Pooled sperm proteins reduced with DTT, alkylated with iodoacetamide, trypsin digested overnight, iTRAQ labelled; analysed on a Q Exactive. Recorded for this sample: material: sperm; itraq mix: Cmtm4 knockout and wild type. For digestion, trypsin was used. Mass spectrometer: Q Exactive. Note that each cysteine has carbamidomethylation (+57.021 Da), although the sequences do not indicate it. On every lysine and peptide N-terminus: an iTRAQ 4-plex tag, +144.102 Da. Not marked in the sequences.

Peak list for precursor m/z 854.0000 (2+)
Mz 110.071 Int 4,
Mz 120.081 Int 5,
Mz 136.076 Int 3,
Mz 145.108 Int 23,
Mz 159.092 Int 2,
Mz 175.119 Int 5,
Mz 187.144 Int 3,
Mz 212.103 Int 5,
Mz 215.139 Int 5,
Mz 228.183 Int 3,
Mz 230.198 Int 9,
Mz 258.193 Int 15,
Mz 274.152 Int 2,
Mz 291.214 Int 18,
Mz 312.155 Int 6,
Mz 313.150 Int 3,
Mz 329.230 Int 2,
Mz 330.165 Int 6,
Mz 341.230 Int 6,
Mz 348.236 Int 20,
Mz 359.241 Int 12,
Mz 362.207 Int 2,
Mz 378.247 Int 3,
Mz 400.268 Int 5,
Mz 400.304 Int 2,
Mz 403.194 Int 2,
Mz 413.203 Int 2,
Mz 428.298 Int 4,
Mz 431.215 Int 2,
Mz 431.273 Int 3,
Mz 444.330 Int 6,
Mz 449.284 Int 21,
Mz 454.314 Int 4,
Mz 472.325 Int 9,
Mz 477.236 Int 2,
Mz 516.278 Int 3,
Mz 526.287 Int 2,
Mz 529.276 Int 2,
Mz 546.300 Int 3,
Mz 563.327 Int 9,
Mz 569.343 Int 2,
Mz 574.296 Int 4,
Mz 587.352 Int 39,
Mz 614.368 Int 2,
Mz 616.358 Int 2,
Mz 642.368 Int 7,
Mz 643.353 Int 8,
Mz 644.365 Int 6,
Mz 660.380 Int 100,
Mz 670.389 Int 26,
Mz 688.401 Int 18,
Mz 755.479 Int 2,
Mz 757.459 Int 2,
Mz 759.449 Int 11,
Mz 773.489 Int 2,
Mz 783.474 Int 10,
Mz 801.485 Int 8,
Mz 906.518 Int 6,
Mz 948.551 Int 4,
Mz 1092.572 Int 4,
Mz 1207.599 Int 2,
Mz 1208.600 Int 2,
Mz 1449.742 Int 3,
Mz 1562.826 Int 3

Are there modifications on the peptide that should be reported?
Negative.

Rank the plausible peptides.
LTLDTIFVPNTGK, very strong

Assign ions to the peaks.
120.081 = F immonium, 145.108 = tag ion, 187.144 = internal TL-CO, 212.103 = internal PN, 215.139 = internal TL, 230.198 = a1, 258.193 = b1, 291.214 = y1, 312.155 = internal TLD-H2O, 313.150 = internal PNT, 330.165 = internal TLD, 341.230 = b2-H2O, 348.236 = y2, 359.241 = b2, 362.207 = internal TIF, 431.215 = internal TLDT, 431.273 = y3-H2O, 444.330 = a3, 449.284 = y3, 454.314 = b3-H2O, 472.325 = b3, 477.236 = internal DTIF, 546.300 = y4-NH3, 563.327 = y4, 569.343 = b4-H2O, 587.352 = b4, 642.368 = y5-H2O, 643.353 = y5-NH3, 660.380 = y5, 670.389 = b5-H2O, 688.401 = b5, 759.449 = y6, 773.489 = a6, 783.474 = b6-H2O, 801.485 = b6, 906.518 = y7, 948.551 = b7

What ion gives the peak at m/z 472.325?
Peak at m/z 472.325, assigned b3: the first 3 residues (LTL), charge 1+.

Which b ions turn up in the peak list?
b1, b2, b3, b4, b5, b6 and b7.

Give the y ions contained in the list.
y1, y2, y3, y4, y5, y6 and y7.